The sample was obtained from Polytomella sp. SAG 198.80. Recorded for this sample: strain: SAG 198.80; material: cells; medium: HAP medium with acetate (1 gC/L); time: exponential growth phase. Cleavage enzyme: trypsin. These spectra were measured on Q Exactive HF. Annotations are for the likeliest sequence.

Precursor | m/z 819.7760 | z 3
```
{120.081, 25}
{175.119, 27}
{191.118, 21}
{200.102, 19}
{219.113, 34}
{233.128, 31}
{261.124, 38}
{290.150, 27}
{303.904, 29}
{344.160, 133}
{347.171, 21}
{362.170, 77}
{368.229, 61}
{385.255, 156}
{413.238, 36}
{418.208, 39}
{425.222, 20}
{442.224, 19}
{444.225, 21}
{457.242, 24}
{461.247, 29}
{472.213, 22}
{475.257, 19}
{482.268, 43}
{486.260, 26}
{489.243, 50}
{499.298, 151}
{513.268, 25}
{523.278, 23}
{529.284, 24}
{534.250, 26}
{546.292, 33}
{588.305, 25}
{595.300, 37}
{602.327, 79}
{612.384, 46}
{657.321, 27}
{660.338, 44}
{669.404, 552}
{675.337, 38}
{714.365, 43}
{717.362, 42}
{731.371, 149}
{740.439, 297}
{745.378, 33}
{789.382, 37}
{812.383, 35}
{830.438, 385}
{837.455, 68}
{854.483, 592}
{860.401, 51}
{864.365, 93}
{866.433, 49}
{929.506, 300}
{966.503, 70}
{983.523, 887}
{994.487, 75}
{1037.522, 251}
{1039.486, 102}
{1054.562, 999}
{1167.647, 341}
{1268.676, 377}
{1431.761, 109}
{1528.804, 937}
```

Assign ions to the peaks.
mz,ion
120.081,immonium F
175.119,y(1)+
191.118,a(2)+
200.102,internal-AQ
219.113,b(2)+
233.128,internal-PY-CO
261.124,internal-PY
290.150,b(3)+
344.160,internal-PYT-H2O
347.171,internal-FAQ
362.170,internal-PYT
368.229,y(3)-NH3+
385.255,y(3)+
413.238,internal-ALEV
418.208,b(4)+
461.247,a(5)+
472.213,b(5)-NH3+
475.257,internal-PYTL
482.268,y(4)-NH3+
489.243,b(5)+
499.298,y(4)+
546.292,internal-PYTLA
602.327,b(6)+
612.384,y(5)+
669.404,y(6)+
675.337,internal-PYTLAE
731.371,b(7)+
740.439,y(7)+
830.438,b(8)+
837.455,y(8)-NH3+
854.483,y(8)+
929.506,b(9)+
966.503,y(9)-NH3+
983.523,y(9)+
1054.562,y(10)+
1167.647,y(11)+
1431.761,y(13)+
1528.804,y(14)+

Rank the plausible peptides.
AFAQALEVVPYTLAENAGLNPIR
Conf.: secure
Other contenders: none

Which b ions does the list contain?
b2, b3, b4, b5, b6, b7, b8 and b9.

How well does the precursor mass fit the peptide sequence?
The calculated m/z comes out at 819.7761, for an error of -0.1 ppm.